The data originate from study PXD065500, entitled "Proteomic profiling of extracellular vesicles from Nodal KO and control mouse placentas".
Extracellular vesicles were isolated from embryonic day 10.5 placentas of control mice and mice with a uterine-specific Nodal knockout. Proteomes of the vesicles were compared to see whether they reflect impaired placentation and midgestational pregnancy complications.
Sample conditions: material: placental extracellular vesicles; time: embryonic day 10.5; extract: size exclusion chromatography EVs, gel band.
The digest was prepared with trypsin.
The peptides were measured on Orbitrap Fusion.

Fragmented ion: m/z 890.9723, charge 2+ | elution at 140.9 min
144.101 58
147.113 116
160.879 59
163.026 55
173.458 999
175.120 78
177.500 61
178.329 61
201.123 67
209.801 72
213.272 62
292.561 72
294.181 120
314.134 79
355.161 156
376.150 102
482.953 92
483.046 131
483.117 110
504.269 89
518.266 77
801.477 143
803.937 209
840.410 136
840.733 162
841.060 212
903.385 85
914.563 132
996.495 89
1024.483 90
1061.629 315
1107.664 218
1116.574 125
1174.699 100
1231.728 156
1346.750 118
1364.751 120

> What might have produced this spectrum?
SSPYDGLFIALLVEEK
Posterior probability: 99%

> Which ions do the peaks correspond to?
147.113: y1
504.269: y4
801.477: y7
914.563: y8
1061.629: y9
1174.699: y10
1231.728: y11
1346.750: y12
803.937: y14++
376.150: int PYD

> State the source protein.
Glycoprotein endo-alpha-1,2-mannosidase (Manea, Q6NXH2), residues 292 to 307.

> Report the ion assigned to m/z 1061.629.
m/z 1061.629 is identified as y9, representing the last 9 residues (FIALLVEEK), charge 1+.

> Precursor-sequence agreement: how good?
We calculate m/z 890.9720, so the error is +0.3 ppm.